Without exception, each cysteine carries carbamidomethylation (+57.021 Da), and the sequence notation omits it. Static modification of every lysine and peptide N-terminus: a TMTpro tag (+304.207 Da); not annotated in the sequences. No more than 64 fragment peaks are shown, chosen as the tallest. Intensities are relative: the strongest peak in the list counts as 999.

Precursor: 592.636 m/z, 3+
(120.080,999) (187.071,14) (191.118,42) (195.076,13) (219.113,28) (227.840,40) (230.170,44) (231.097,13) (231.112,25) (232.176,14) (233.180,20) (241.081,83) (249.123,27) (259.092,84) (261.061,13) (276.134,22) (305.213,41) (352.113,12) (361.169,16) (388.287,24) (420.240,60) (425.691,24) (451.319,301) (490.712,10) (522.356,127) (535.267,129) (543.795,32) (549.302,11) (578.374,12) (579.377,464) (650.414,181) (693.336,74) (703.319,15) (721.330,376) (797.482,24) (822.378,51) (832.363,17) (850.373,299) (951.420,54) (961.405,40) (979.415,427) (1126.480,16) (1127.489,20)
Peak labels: 120.080 -> immonium F; 187.071 -> int(GE); 191.118 -> int(FA-28); 219.113 -> int(FA); 231.097 -> int(EE-28); 241.081 -> int(EE-18); 259.092 -> int(EE); 276.134 -> int(FAG); 305.213 -> tag ion; 420.240 -> b1; 451.319 -> y1; 522.356 -> y2; 535.267 -> b2; 579.377 -> y3; 650.414 -> y4; 693.336 -> a4; 703.319 -> b4-18; 721.330 -> b4; 797.482 -> y5; 822.378 -> a5; 832.363 -> b5-18; 850.373 -> b5; 951.420 -> a6; 961.405 -> b6-18; 979.415 -> b6; 1126.480 -> b7; 1127.489 -> b7 iso1
Call: DDGEEEFAGAK, 0.99
Modified residues: only the fixed ones; Neutral mass: 1774.886 Da; Order not shown by the fragments: G3-E4

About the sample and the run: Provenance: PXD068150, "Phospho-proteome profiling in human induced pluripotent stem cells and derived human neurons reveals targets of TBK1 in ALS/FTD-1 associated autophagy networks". Sampled organism(s): Homo sapiens. The sample: method: TMTpro 18-plex, Orbitrap HCD MS2. Cleavage enzyme: trypsin. Fragmentation technique: HCD.